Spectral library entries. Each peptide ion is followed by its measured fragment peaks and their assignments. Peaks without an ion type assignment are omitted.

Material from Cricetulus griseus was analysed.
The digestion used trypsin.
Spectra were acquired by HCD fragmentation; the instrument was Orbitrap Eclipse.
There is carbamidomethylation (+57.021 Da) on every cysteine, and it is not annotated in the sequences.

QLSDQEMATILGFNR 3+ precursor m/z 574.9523
```
493.2501 / 100.0% (y4)
606.3324 / 94.7% (y5)
820.4617 / 22.9% (y7)
719.4214 / 22.3% (y6)
187.1439 / 21.4% (int TI-CO)
173.1283 / 21.1% (int LS-CO)
436.2309 / 19.9% (y3)
701.3133 / 19.6% (b6)
986.4355 / 19.6% (b9-H2O)
175.1189 / 16.7% (y1)
684.2866 / 13.9% (b6-NH3)
891.4951 / 11.8% (y8)
215.1380 / 11.4% (int TI)
201.1223 / 9.4% (int LS)
1022.5341 / 8.3% (y9)
173.0910 / 6.6% (int AT)
```
Match probability: 99%

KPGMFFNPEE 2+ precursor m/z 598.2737
```
822.3932 / 100.0% (b7)
227.1020 / 50.5% (int PE)
374.1546 / 43.4% (y3)
199.1075 / 29.6% (int PE-CO)
148.0600 / 25.6% (y1)
805.3701 / 23.8% (b7-NH3)
356.1434 / 20.4% (y3-H2O)
708.3497 / 16.6% (b6)
259.0918 / 15.8% (y2-H2O)
561.2805 / 10.8% (b5)
411.7033 / 8.9% (b7(2+))
226.1537 / 7.8% (b2)
130.0502 / 7.7% (y1-H2O)
460.2291 / 7.5% (b8(2+))
```
Match probability: 99%